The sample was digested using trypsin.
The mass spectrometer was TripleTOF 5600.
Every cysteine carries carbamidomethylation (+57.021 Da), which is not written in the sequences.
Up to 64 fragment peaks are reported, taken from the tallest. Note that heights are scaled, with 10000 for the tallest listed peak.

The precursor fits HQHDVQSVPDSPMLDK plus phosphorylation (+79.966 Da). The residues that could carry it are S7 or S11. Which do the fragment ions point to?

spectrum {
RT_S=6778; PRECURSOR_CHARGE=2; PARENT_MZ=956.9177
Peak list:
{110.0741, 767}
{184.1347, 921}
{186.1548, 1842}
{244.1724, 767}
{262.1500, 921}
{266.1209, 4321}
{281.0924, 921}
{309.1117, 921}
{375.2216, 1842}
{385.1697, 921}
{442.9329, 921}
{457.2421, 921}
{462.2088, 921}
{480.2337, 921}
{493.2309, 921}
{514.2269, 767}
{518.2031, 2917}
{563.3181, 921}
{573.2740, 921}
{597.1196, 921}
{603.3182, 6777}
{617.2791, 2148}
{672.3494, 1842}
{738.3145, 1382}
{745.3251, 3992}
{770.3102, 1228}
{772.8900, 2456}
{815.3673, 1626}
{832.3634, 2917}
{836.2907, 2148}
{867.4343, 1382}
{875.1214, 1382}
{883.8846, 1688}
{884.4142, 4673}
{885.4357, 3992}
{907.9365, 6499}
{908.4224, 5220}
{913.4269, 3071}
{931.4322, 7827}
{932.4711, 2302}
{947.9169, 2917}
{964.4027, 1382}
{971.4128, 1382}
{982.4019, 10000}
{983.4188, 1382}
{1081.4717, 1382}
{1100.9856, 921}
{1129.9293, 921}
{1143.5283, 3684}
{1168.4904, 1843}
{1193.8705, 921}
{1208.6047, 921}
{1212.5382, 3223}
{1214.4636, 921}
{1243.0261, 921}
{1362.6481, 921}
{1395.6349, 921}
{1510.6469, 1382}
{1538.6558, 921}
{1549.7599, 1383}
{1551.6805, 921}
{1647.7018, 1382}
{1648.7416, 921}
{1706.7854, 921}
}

The position is S11, as in HQHDVQSVPDS(ph)PMLDK. The site that agrees with b(8)+ at 931.4322, y(8)+ at 982.4019 and b(10)+ at 1143.5283 is S11 and not S7.

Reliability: 99%
What each peak is: 375.2216 [y(3)+]; 603.3182 [y(5)+]; 770.3102 [y(6)+]; 982.4019 [y(8)+]; 1081.4717 [y(9)+]; 1168.4904 [y(10)+]; 1395.6349 [y(12)+]; 1510.6469 [y(13)+]; 1647.7018 [y(14)+]; 266.1209 [b(2)+]; 518.2031 [b(4)+]; 617.2791 [b(5)+]; 745.3251 [b(6)+]; 832.3634 [b(7)+]; 931.4322 [b(8)+]; 1143.5283 [b(10)+]; 672.3494 [y(6)-H3PO4+]; 884.4142 [y(8)-H3PO4+]; 964.4027 [y(8)-H2O+]; 1549.7599 [y(14)-H3PO4+]; 815.3673 [y(14)-H2O++]; 385.1697 [b(3)-H2O+]; 913.4269 [b(8)-H2O+]; 1212.5382 [b(11)-H3PO4+]; 907.9365 [p-H3PO4++]; 947.9169 [p-H2O++]; 110.0741 [imm H]